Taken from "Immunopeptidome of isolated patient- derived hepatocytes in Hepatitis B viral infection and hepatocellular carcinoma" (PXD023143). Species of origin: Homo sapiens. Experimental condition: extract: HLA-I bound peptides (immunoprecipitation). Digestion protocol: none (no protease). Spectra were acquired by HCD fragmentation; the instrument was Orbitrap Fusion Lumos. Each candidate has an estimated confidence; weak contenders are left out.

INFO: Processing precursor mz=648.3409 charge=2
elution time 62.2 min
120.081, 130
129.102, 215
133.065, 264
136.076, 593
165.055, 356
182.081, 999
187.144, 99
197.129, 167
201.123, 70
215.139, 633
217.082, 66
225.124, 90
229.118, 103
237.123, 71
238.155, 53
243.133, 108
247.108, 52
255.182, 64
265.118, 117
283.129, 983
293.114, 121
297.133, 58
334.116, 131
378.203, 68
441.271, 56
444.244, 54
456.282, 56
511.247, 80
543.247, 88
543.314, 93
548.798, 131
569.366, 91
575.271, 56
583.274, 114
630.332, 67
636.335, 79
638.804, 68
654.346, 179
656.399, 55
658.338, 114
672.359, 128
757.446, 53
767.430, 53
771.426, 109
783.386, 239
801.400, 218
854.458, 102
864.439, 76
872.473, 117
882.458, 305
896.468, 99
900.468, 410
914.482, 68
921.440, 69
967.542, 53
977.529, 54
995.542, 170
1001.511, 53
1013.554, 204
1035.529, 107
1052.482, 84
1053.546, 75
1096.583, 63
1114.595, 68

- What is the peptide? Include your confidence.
  ELDSKVEVLTY [confident, 99%]

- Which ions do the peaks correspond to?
  136.076 imm(Y)
182.081 y1
201.123 LD-CO internal
215.139 a2
225.124 b2-H2O
229.118 LD internal
243.133 b2
265.118 y2-H2O
283.129 y2
378.203 y3-H2O
441.271 VEVL internal
444.244 LDSK internal
456.282 KVEV internal
548.798 b10-H2O^2
654.346 b6-H2O
672.359 b6
783.386 b7-H2O
801.400 b7
872.473 a8
882.458 b8-H2O
900.468 b8
995.542 b9-H2O
1013.554 b9
1035.529 y9-H2O
1053.546 y9
1096.583 b10-H2O
1114.595 b10